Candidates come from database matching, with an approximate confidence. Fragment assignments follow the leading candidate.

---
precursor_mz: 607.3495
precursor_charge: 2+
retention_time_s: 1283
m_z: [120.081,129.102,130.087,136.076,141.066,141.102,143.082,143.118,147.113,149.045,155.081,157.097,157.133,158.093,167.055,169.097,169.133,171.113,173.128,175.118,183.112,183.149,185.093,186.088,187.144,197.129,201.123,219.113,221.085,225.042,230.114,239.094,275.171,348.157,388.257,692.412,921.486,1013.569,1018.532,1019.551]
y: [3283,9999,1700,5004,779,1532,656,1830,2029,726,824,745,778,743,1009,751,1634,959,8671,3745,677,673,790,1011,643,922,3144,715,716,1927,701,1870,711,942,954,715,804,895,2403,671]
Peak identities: 129.102 -> y1-18; 130.087 -> y1-17; 147.113 -> y1; 173.128 -> a2; 183.112 -> b2-18; 201.123 -> b2; 275.171 -> y3; 388.257 -> y4; 1013.569 -> y10
Best hit: TVANAQQLLGAK, 0.80
Neutral mass: 1212.684 Da

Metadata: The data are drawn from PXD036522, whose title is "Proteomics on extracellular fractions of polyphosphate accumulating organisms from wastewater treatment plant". Sample details: organism: polyphosphate accumulating organism enrichment (Ca. Accumulibacter, Dechloromonas); material: extracellular polymeric substances of enrichment biomass; treatment: 13C-acetate labelling; medium: mineral medium with acetate and yeast extract; setting: anaerobic-aerobic sequencing batch reactor, end of aerobic phase; extract: alkaline EPS extraction (0.1 M NaOH, 80 °C). Proteins were cut into peptides with trypsin. Mass spectrometer Q Exactive, fragmentation HCD.